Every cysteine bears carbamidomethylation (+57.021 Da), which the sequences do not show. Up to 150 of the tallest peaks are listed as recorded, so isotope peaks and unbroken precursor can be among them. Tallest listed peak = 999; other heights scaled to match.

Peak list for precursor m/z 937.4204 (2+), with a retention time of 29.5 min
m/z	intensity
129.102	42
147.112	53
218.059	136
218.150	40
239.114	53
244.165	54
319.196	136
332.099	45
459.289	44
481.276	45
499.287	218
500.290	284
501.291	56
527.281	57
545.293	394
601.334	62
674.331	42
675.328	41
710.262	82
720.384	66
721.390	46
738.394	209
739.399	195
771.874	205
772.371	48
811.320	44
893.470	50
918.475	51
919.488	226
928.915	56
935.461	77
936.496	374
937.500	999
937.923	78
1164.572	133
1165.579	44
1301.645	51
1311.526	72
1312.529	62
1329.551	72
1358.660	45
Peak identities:
147.112 y1+ +K
218.150 y2+ +A
319.196 y3+ +T
545.293 y5+ +PE
935.461 y9+
1164.572 y11+ +TQ
1301.645 y12+ +H
1358.660 y13+ +G
771.874 y15++ +PS
218.059 b2+ +GC
332.099 b3+ +N
710.262 b7+
811.320 b8+ +T
1329.551 b13+
129.102 y1-H2O+
527.281 y5-H2O+
1311.526 b13-H2O+
928.915 prec-NH3++
239.114 HT internal
772.371 y15++ M+1
1165.579 y11+ M+1
1312.529 b13-H2O+ M+1
Plausible peptides:
1) GCNPSGHTQSTTTPETAK (confidence 99%)
PTMs: only the fixed ones
Molecular formula: C74H120N24O31S
Calculated mass: 1872.8272 Da
Mass error: -0.5 ppm
Explained intensity: 38%
Bonds covered: 11 of 17
Neutral mass: 1872.826 Da
Residues the ladder does not order: G1-C2, P4-S5, S10-T13, P14-E15

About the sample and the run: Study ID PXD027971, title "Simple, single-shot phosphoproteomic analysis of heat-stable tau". The study covers Macaca mulatta and Rattus norvegicus. The study develops an antibody-free, single-shot LC-MS/MS method to profile phosphorylation across the whole heat-stable tau protein, first in young versus aged rat frontal cortex and then in rhesus macaque prefrontal cortex. Macaques of different ages, young (<18 years) and aged (>18 years), including an aged animal with known low tau phosphorylation, were analysed. Each sample was run as total lysate and after TiO2 phosphopeptide enrichment, using either DTT or TCEP reduction. Recorded for this sample: material: dorsolateral prefrontal cortex; time: 15.5 years of age; age group: young; extract: heat-stable fraction, total lysate (unenriched). The enzyme used for digestion was trypsin. Measurements were performed with Q Exactive as the instrument.